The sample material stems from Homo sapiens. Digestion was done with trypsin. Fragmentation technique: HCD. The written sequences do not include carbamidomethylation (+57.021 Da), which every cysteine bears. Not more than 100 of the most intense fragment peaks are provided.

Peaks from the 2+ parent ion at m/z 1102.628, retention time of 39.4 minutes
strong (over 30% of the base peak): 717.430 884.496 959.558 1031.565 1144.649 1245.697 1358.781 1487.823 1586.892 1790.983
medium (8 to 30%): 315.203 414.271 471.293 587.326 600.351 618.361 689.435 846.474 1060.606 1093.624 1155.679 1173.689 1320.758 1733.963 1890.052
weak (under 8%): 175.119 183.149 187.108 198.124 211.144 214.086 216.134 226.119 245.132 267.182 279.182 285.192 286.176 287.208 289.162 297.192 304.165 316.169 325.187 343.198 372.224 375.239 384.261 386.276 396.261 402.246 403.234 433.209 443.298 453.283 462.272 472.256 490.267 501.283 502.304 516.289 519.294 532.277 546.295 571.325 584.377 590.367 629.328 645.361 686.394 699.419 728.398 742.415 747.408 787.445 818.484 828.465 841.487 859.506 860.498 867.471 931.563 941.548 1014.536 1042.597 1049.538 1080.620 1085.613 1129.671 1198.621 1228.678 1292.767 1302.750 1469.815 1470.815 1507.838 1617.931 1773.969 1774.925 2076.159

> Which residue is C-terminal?
R, that is, arginine.

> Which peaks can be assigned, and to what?
175.119 -> y1; 187.108 -> internal SV; 198.124 -> b2-H2O; 216.134 -> b2; 286.176 -> internal SVV; 287.208 -> a3; 289.162 -> y2; 297.192 -> b3-H2O; 304.165 -> internal VGF; 315.203 -> b3; 343.198 -> internal SVVG; 386.276 -> a4; 396.261 -> b4-H2O; 402.246 -> y3; 403.234 -> internal VVGF; 414.271 -> b4; 433.209 -> internal GFVE; 443.298 -> a5; 453.283 -> b5-H2O; 471.293 -> b5; 516.289 -> y4; 587.326 -> y5; 590.367 -> a6; 600.351 -> b6-H2O; 618.361 -> b6; 686.394 -> y6; 689.435 -> a7; 699.419 -> b7-H2O; 717.430 -> b7; 787.445 -> y7; 818.484 -> a8; 828.465 -> b8-H2O; 846.474 -> b8; 884.496 -> y8; 931.563 -> a9; 941.548 -> b9-H2O; 959.558 -> b9; 1014.536 -> y9-NH3; 1031.565 -> y9; 1042.597 -> b10-H2O; 1060.606 -> b10; 1093.624 -> prec-H2O^2; 1144.649 -> y10; 1155.679 -> b11-H2O; 1173.689 -> b11; 1228.678 -> y11-NH3; 1245.697 -> y11; 1292.767 -> a12; 1302.750 -> b12-H2O; 1320.758 -> b12; 1358.781 -> y12; 1469.815 -> y13-H2O; 1470.815 -> y13-H2O+i; 1487.823 -> y13; 1586.892 -> y14; 1617.931 -> b15; 1733.963 -> y15; 1773.969 -> y16-NH3; 1790.983 -> y16; 1890.052 -> y17; 2076.159 -> y19

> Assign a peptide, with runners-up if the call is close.
KSVVGFVELTIFPTVANLNR [high]

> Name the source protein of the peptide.
Transcription initiation factor TFIID subunit 2 (TAF2, Q6P1X5), residues 43 to 62.

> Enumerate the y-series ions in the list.
y1, y2, y3, y4, y5, y6, y7, y8, y9, y10, y11, y12, y13, y14, y15, y16, y17 and y19.

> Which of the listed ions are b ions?
b2, b3, b4, b5, b6, b7, b8, b9, b10, b11, b12 and b15.